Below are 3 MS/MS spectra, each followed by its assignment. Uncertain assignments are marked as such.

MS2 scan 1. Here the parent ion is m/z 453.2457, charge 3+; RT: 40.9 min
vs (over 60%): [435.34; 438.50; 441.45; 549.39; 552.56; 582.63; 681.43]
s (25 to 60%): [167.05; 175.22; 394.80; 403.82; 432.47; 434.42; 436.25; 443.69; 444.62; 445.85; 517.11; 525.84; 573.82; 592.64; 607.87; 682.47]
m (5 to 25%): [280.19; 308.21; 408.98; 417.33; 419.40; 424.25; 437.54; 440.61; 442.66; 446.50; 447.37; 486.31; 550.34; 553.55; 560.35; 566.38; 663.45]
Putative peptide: [Carbamidomethyl]-HLQLKETFER (65%); else H[Carbamidomethyl]LQLKETFER (25%)
Fragment annotation (first sequence): 175.22 y1, 280.19 a2, 308.21 b2, 403.82 b6 2+, 525.84 y8 2+, 549.39 b4, 550.34 b4 iso1, 582.63 y9 2+, 592.64 b9 2+, 681.43 y5, 682.47 y5 iso1

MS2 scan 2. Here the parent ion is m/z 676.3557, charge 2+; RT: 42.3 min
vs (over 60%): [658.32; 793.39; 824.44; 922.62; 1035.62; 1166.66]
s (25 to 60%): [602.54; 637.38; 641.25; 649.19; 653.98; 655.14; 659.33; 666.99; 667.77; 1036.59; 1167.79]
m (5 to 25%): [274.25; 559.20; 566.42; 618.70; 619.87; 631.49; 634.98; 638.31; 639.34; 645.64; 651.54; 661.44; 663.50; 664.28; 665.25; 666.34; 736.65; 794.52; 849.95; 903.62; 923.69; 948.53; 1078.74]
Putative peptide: [Carbamidomethyl]-KMIEGVAYEVR (45%); else K[Carbamidomethyl]MIEGVAYEVR (45%)
Fragment annotation (first sequence): 274.25 y2, 559.20 b4, 566.42 y4, 637.38 y5, 638.31 y5 iso1, 736.65 y6, 793.39 y7, 794.52 y7 iso1, 922.62 y8, 923.69 y8 iso1, 1035.62 y9, 1036.59 y9 iso1, 1078.74 b9, 1166.66 y10, 1167.79 y10 iso1

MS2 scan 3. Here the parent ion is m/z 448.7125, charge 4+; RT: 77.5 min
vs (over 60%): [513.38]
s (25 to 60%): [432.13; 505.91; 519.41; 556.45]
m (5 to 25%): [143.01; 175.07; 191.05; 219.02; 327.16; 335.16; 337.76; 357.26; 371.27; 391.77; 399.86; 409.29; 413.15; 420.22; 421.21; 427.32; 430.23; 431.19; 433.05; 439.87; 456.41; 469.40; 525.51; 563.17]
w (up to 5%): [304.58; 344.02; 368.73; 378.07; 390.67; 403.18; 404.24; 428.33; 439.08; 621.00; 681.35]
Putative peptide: SMEWFTVIEHYH[Carbamidomethyl]R (50%); else SMEWFTVIEH[Carbamidomethyl]YHR (35%); else something else (15%)
Fragment annotation (first sequence): 175.07 y1, 191.05 a2, 219.02 b2, 371.27 y8 3+, 391.77 b6 2+, 399.86 y5 2+, 420.22 y9 3+, 432.13 b7-H2O 2+, 456.41 y6 2+, 505.91 y7 2+, 556.45 y8 2+, 681.35 b5

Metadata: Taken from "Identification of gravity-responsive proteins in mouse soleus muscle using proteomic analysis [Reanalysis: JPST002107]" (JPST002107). Organism(s): Mus musculus. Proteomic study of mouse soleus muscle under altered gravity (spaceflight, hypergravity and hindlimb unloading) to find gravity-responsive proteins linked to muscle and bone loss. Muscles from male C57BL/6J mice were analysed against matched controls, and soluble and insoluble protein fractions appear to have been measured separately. The sample: strain: C57BL/6J; material: soleus muscle; treatment: hypergravity. The digestion used trypsin. Data acquired on LTQ Orbitrap Elite. Fragment masses are of low resolution, good to about 0.5 m/z.